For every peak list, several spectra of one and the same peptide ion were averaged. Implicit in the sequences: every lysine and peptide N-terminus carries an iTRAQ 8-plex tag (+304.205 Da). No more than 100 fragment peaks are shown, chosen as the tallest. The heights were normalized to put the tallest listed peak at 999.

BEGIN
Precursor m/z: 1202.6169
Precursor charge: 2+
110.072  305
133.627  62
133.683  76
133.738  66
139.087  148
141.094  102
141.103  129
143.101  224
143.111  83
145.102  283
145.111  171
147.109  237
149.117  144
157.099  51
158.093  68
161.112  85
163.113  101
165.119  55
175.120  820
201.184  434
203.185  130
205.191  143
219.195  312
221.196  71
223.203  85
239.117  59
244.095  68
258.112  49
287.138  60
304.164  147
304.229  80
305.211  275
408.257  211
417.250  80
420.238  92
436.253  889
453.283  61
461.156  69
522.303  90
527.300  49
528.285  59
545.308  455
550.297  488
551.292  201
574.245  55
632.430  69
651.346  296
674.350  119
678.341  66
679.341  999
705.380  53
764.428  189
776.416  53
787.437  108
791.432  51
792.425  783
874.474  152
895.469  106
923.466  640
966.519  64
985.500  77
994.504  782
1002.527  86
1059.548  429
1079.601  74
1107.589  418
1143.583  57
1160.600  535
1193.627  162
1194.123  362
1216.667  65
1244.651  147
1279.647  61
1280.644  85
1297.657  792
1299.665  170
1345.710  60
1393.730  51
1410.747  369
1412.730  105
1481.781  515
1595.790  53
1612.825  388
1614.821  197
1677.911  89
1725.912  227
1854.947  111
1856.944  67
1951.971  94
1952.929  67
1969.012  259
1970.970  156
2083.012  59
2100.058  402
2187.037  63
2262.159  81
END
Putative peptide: MNELMALHTGQSLEQIER
Estimated confidence: almost certain, 99%
PTMs: only the fixed ones | Chemical formula: C94[13C]7H170N29[15N]O33S2 | Calculated mass: 2403.2193 Da | Protein's organism: Escherichia coli
Interpreted peaks:
ion	m/z
Imm-H	110.072
y1-NH3	158.093
y1	175.120
internal-HT	239.117
internal-NE	244.095
internal-EQ	258.112
y2-NH3	287.138
y2	304.164
whole tag	305.211
a1	408.257
y3	417.250
b1	436.253
a2	522.303
y4-H2O	527.300
y4-NH3	528.285
y4	545.308
b2	550.297
b2 M+1	551.292
a3	651.346
y5	674.350
b3	679.341
a4	764.428
y6	787.437
b4	792.425
y7	874.474
a5	895.469
b5	923.466
a6	966.519
y8-NH3	985.500
b6	994.504
y8	1002.527
y9	1059.548
a7	1079.601
b7	1107.589
y10-NH3	1143.583
y10	1160.600
precursor-H2O²⁺	1193.627
precursor-NH3²⁺	1194.123
a8	1216.667
b8	1244.651
y11-H2O	1279.647
y11-NH3	1280.644
y11	1297.657
b9	1345.710
y12-NH3	1393.730
y12	1410.747
y13	1481.781
y14-NH3	1595.790
y14	1612.825
y15	1725.912
y16	1854.947
y17-NH3	1951.971
y17	1969.012
b15-NH3	1970.970

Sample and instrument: Source species: Escherichia coli. The spectra were recorded with HCD fragmentation.